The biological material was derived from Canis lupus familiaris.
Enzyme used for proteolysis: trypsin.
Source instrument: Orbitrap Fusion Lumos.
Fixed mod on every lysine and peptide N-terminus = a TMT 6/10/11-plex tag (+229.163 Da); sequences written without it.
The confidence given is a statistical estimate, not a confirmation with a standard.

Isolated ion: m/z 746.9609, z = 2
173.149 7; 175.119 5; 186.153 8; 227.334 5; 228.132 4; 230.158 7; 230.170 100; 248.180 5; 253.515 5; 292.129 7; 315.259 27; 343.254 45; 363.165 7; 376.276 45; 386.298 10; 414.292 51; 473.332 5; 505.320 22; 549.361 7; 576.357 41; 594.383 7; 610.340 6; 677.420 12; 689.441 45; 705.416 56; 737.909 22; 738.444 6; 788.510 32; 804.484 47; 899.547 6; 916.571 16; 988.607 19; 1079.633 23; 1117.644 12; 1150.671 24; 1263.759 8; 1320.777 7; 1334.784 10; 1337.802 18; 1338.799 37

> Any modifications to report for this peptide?
None.

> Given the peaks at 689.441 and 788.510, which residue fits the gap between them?
Spacing 99.069 -> valine (V), residue mass 99.068.

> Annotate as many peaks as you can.
376.28	y1
505.32	y2
576.36	y3
689.44	y4
788.51	y5
916.57	y6
1079.63	y7
1150.67	y8
343.25	b1
414.29	b2
705.42	b4
804.48	b5
988.61	b7
1117.64	b8
315.26	a1
386.30	a2
549.36	a3
677.42	a4
738.44	parent-NH3²⁺
292.13	internal YQ
363.17	internal AYQ
230.17	whole tag

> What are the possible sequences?
LAYQVLAEK (0.99)